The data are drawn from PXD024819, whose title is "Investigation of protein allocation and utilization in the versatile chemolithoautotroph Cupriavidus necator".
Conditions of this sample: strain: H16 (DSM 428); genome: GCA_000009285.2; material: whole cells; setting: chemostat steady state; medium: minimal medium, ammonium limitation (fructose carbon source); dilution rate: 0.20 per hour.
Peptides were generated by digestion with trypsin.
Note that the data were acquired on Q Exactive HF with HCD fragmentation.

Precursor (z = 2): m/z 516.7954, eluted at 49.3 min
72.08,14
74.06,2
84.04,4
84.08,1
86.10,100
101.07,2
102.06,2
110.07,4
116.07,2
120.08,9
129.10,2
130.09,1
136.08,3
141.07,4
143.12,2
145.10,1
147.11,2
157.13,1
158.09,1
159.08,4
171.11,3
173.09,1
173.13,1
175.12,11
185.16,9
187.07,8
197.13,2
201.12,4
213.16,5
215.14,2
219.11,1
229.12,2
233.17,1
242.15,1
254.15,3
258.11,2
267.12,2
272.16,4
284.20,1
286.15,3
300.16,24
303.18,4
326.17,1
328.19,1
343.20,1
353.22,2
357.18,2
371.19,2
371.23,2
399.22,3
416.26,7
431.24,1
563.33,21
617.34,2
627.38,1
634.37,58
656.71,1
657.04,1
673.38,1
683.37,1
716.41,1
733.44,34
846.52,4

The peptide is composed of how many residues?
9 residues in total.

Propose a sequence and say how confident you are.
ADIVAFLQR
Estimated confidence: 99%
Competing matches: none

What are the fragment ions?
86.10 is imm L/I, 634.37 is y5, 733.44 is y6, 300.16 is b3, 563.33 is y4, 72.08 is imm V, 175.12 is y1, 120.08 is imm F, 185.16 is int(IV-CO), 187.07 is b2, 416.26 is y3, 213.16 is int(IV), 159.08 is a2, 303.18 is y2, 846.52 is y7, 272.16 is a3, 84.04 is imm Q-NH3, 201.12 is int(DI-CO), 399.22 is b4, 171.11 is int(VA), 286.15 is y2-NH3, 143.12 is int(VA-CO), 371.23 is a4, 617.34 is y5-NH3, 101.07 is imm Q, 229.12 is int(DI), 158.09 is y1-NH3, 219.11 is int(AF), 328.19 is int(DIV), 242.15 is int(LQ), 716.41 is y6-NH3, 284.20 is int(IVA)

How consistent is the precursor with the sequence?
Calculated m/z: 516.7955; error: -0.1 ppm.

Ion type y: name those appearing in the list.
y1, y2, y3, y4, y5, y6 and y7.

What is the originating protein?
Nuclear transport factor 2 family protein (H16_B1095, Q0K288), residues 59 to 67.

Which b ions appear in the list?
b2, b3 and b4.